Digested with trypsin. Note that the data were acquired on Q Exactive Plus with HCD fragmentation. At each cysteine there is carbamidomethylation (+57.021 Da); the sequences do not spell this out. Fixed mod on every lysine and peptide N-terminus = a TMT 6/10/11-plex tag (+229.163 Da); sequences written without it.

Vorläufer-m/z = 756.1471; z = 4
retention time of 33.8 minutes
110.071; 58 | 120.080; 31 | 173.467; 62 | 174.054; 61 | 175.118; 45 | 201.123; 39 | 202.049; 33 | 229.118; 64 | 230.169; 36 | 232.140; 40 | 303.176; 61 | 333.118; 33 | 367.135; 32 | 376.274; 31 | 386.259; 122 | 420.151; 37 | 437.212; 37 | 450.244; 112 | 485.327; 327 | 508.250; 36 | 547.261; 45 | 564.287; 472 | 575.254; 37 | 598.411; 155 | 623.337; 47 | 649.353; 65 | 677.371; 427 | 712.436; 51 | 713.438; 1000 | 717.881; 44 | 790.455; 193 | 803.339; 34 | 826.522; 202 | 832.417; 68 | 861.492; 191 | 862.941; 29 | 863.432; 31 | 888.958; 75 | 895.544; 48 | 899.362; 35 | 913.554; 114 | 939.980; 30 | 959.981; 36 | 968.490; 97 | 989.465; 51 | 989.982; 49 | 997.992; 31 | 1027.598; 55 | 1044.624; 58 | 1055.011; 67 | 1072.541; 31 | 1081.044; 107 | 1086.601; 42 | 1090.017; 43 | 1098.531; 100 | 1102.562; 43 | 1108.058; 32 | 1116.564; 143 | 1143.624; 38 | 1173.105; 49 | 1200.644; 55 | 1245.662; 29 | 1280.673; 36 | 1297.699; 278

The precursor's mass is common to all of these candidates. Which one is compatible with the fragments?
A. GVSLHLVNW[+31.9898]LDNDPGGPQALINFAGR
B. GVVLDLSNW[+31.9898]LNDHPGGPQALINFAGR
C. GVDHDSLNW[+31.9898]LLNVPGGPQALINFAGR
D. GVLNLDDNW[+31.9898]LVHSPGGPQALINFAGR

Choose B, GVVLDLSNW[+31.9898]LNDHPGGPQALINFAGR.

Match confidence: 0.90
Peaks accounted for:
713.438 b(5)
564.287 y(5)
677.371 y(6)
485.327 b(3)
1297.699 y(13)
826.522 b(6)
790.455 y(7)
861.492 y(8)
598.411 b(4)
1116.564 b(19)^2+
386.259 b(2)
913.554 b(7)
450.244 y(4)
1081.044 b(18)^2+
1098.531 y(20)^2+
968.490 b(16)^2+
888.958 y(17)^2+
832.417 y(16)^2+
1055.011 y(19)^2+
649.353 y(13)^2+
229.118 internal LD
303.176 y(3)
110.071 H immonium
1200.644 y(12)
1027.598 b(8)
1173.105 b(20)^2+
895.544 b(7)-H2O
175.118 y(1)
547.261 y(5)-NH3
717.881 y(14)^2+
1090.017 y(20)-NH3^2+
1086.601 y(10)
232.140 y(2)
201.123 internal LS
1143.624 y(11)
420.151 internal SNW[+31.9898]
437.212 internal PGGPQ
230.169 whole tag
1280.673 y(13)-NH3
508.250 internal PGGPQA
959.981 b(16)-NH3^2+
333.118 internal NW[+31.9898]
1108.058 b(19)-NH3^2+
367.135 internal NDH
997.992 y(18)^2+
120.080 F immonium
1072.541 b(18)-NH3^2+
939.980 b(15)^2+
862.941 b(13)^2+
1245.662 b(9)